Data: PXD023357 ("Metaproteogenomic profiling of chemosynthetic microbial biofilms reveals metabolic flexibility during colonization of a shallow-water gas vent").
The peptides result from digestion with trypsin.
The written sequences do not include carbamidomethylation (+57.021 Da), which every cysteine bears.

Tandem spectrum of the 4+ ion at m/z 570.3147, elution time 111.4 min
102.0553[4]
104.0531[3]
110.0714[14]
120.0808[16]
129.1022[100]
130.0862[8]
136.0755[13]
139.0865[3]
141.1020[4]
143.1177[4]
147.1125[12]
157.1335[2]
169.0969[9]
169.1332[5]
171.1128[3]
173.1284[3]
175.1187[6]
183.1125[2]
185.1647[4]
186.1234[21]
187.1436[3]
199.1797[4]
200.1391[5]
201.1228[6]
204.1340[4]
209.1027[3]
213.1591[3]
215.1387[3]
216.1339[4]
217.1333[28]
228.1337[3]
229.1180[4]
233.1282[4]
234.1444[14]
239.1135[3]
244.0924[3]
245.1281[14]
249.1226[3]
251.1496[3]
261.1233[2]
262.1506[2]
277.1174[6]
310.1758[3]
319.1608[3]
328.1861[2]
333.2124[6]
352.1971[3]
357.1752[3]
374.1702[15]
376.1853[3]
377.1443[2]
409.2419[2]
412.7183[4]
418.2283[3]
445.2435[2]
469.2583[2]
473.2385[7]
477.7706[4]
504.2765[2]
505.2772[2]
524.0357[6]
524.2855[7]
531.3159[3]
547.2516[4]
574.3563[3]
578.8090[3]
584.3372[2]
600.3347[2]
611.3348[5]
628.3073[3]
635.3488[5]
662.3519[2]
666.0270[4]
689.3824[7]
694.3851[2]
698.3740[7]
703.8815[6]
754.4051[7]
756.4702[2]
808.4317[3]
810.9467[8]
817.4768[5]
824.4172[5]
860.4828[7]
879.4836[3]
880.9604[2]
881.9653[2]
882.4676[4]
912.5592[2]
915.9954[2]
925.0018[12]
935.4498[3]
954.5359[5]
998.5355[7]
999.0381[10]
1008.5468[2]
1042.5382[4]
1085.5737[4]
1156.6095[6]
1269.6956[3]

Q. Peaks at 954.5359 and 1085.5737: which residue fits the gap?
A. The peaks are 131.0378 apart, matching methionine (M) with residue mass 131.0405.

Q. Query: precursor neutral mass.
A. With 1.00728 as the proton mass, (m/z − 1.00728) × 4 = 2277.230 Da.

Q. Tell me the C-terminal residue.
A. K, that is, lysine.

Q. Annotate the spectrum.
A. 147.1125 y(1) +K | 234.1444 y(2) +S | 333.2124 y(3) +V | 574.3563 y(5) +QI | 689.3824 y(6) +D | 817.4768 y(7) +K | 409.2419 y(7)++ | 954.5359 y(8) +H | 477.7706 y(8)++ | 1085.5737 y(9) +M | 1156.6095 y(10) +A | 578.8090 y(10)++ | 1269.6956 y(11) +L | 635.3488 y(11)++ | 703.8815 y(12)++ +H | 754.4051 y(13)++ +T | 810.9467 y(14)++ +L | 860.4828 y(15)++ +V | 925.0018 y(16)++ +E | 998.5355 y(17)++ +F | 666.0270 y(17)+++ | 698.3740 y(18)+++ +P | 524.0357 y(18)++++ | 186.1234 b(2) +GK | 505.2772 b(9)++ | 129.1022 y(1)-H2O | 130.0862 y(1)-NH3 | 216.1339 y(2)-H2O | 215.1387 y(4)-NH3++ | 469.2583 y(8)-NH3++ | 915.9954 y(16)-H2O++ | 169.0969 b(2)-NH3 | 352.1971 LTH internal | 357.1752 DQI internal | 374.1702 PFE internal | 376.1853 FEV internal | 473.2385 PFEV internal | 102.0553 immonium E | 104.0531 immonium M | 110.0714 immonium H | 120.0808 immonium F | 524.2855 y(18)++++ M+1 | 999.0381 y(17)++ M+1

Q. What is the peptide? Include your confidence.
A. GKPFEVLTHLAMHKDQIVSK
ID confidence: very strong, 99%